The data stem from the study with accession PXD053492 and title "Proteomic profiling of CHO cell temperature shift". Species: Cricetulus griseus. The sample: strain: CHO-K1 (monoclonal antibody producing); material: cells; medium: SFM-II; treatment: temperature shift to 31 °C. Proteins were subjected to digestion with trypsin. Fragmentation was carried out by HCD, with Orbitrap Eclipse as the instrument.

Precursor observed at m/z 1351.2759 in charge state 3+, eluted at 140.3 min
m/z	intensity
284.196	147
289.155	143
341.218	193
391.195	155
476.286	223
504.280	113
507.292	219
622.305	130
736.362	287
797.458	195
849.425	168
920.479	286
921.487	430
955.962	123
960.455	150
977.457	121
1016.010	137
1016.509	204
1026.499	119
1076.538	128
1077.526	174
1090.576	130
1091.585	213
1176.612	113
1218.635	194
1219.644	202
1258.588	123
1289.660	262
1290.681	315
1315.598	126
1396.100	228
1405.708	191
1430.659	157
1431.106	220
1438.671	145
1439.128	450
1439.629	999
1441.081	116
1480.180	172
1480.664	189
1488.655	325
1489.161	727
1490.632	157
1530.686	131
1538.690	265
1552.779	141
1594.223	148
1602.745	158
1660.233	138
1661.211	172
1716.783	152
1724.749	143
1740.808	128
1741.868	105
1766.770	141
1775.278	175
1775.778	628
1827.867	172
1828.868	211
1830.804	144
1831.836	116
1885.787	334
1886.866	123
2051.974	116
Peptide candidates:
1. GILGYTEDQVVSC[Carbamidomethyl]DFNSDSHSSTFDAGAGIALN[Deamidated]DNFVK, probability 40%
2. other, probability 60%
Measured neutral mass: 4050.806 Da
Fragment assignments: 507.292 y4, 921.487 y8, 1091.585 y10 +GI, 1219.644 y12 +GA, 1290.681 y13 +A, 1405.708 y14 +D, 1552.779 y15 +F, 1827.867 y18 +SST, 2051.974 y20 +SH, 1026.499 y20^2+, 1315.598 y25^2+, 1439.128 y27^2+ +SC[Carbamidomethyl], 1488.655 y28^2+ +V, 284.196 b3 +GIL, 341.218 b4 +G, 504.280 b5 +Y, 977.457 b9, 1076.538 b10 +V, 960.455 b9-17, 1439.629 y27^2+ iso1, 1489.161 y28^2+ iso1, 1828.868 y18 iso1